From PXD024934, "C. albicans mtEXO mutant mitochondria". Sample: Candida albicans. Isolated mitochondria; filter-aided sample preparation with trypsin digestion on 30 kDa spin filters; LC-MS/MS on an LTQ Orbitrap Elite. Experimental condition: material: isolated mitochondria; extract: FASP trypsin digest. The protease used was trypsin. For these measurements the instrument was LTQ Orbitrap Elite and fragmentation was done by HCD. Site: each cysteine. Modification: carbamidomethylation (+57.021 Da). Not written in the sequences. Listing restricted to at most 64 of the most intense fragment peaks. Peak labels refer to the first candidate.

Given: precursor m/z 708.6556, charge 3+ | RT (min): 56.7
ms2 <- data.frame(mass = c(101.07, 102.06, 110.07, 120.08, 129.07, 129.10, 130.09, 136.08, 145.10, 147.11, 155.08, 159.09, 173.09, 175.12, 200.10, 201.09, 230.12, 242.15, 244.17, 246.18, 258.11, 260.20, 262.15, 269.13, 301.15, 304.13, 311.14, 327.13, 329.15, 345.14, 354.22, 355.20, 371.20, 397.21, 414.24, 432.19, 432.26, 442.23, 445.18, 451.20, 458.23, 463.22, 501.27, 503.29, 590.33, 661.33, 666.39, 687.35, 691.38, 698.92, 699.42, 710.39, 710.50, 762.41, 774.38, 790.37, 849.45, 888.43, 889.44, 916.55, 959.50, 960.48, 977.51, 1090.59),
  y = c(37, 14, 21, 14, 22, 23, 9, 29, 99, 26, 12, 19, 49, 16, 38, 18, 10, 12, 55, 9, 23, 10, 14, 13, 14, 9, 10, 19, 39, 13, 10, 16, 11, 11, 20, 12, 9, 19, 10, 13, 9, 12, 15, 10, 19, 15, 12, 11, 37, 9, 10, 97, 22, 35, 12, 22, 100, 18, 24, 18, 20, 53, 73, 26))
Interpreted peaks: y1 +K = 147.11, y2 +P = 244.17, y4 +EQ = 501.27, y5 +W = 687.35, y6 +S = 774.38, y7 +N = 888.43, b2 +TA = 173.09, y1-18 = 129.10, y1-17 = 130.09, y3-18 = 354.22, y3-17 = 355.20, b2-18 = 155.08, a2 = 145.10, int. SYGH = 445.18, immonium Q = 101.07, immonium E = 102.06, immonium H = 110.07, immonium F = 120.08, immonium Y = 136.08, immonium W = 159.09
Peptide call: TASYGHFTNQENSWEQPK - high, 90%
Bonds covered: 7 of 17
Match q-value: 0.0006
Protein's organism: Candida albicans
Order not fixed by the main ion series: T1-A2, S3-E11, E15-Q16